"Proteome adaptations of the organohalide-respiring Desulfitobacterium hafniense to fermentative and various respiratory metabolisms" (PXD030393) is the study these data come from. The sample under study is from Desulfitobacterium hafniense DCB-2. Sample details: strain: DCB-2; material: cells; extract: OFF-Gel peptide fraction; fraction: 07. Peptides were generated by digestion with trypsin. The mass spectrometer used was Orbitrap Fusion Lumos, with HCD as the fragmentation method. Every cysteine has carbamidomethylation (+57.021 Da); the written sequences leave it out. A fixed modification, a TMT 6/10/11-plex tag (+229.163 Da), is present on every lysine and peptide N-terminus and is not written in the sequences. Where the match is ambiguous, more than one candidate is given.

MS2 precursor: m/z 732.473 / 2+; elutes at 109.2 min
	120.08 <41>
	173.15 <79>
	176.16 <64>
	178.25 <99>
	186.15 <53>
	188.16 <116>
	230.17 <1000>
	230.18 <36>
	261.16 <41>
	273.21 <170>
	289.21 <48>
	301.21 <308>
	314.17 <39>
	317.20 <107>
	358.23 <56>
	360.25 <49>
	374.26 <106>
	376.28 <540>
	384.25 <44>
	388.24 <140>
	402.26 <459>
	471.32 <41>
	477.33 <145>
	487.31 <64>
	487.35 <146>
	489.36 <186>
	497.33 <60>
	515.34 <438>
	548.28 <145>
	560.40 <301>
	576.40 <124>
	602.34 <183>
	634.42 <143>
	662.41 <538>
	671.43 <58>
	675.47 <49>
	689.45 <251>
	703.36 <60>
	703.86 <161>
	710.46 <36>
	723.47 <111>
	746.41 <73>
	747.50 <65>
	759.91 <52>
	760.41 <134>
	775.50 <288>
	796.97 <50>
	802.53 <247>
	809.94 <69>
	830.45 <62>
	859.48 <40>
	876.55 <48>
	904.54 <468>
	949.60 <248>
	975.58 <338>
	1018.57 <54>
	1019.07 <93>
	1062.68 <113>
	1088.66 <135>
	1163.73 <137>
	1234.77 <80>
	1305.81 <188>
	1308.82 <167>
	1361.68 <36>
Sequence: ATLFIEAIK
Probability correct: 0.99
Share of listed intensity explained: 71%
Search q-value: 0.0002
Protein match: Iron-containing alcohol dehydrogenase (Dhaf_2180, B8FSK3)
Location: 336-344
Observed mass: 1462.931 Da
Annotation:
* 120.08 = F immonium
* 230.17 = whole tag
* 261.16 = LF internal
* 273.21 = a1
* 301.21 = b1
* 314.17 = IEA internal
* 374.26 = a2
* 376.28 = y1
* 384.25 = b2-H2O
* 402.26 = b2
* 487.35 = a3
* 489.36 = y2
* 497.33 = b3-H2O
* 515.34 = b3
* 560.40 = y3
* 634.42 = a4
* 662.41 = b4
* 671.43 = y4-H2O
* 689.45 = y4
* 723.47 = prec-H2O^2
* 747.50 = a5
* 775.50 = b5
* 802.53 = y5
* 876.55 = a6
* 904.54 = b6
* 949.60 = y6
* 975.58 = b7
* 1062.68 = y7
* 1088.66 = b8
* 1163.73 = y8